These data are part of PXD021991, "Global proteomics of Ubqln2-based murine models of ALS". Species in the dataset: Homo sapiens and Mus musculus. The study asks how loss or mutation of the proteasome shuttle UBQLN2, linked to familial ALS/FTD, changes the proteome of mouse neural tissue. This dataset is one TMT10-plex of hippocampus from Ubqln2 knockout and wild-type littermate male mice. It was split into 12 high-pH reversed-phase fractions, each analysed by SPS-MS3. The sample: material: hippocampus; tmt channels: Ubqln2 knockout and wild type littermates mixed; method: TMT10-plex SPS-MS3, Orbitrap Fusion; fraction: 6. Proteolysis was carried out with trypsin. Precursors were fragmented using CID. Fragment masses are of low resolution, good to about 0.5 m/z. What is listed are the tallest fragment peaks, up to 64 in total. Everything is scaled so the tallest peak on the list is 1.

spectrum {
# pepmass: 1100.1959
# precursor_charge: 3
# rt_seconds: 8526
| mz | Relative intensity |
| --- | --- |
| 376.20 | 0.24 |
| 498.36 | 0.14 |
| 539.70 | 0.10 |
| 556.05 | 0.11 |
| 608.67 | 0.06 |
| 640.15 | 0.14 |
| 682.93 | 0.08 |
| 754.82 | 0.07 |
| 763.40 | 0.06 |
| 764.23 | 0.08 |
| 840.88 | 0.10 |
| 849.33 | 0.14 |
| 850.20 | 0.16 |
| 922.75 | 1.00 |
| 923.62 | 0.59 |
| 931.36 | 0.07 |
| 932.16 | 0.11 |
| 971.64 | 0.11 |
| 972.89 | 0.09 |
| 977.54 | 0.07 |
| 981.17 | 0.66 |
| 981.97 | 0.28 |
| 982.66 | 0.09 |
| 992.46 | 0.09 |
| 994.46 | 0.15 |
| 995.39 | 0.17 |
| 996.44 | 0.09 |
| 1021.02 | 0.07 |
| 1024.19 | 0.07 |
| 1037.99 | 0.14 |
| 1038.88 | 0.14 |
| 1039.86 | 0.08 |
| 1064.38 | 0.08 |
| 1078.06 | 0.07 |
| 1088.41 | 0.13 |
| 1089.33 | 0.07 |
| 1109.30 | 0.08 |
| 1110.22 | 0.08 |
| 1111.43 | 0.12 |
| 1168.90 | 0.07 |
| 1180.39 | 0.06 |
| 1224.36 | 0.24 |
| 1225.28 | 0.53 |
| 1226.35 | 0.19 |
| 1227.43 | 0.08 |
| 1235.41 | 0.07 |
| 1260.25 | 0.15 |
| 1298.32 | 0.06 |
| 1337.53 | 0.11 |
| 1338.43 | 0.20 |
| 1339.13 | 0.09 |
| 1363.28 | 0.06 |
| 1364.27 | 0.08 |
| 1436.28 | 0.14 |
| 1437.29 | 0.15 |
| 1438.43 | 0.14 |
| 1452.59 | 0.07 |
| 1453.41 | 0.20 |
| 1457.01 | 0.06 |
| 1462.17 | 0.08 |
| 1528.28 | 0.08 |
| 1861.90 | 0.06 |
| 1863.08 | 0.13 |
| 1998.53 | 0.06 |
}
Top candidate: (+229.16)-SVYDGPEQEEYSTFVIDDPQETYK(+229.16) via the M+1 peak (confidence 0.40); (+229.16)-SVYDGPEQ(+0.98)EEYSTFVIDDPQETYK(+229.16) (confidence 0.30); (+229.16)-SVYDGPEQEEYSTFVIDDPQ(+0.98)ETYK(+229.16) (confidence 0.15)
Precursor neutral mass: 3297.566 Da (M+1 peak)
Matched peaks (top candidate): y1 (376.20) | y3 (640.15) | y6 (994.46) | y7 (1109.30) | y8 (1224.36) | y9 (1337.53) | y10 (1436.28) | y18(2+) (1225.28) | b10 (1363.28) | b14(2+) (931.36) | b15(2+) (981.17) | b16(2+) (1037.99) | b14-18(2+) (922.75) | b23-18(2+) (1452.59) | y10 isotope (1437.29)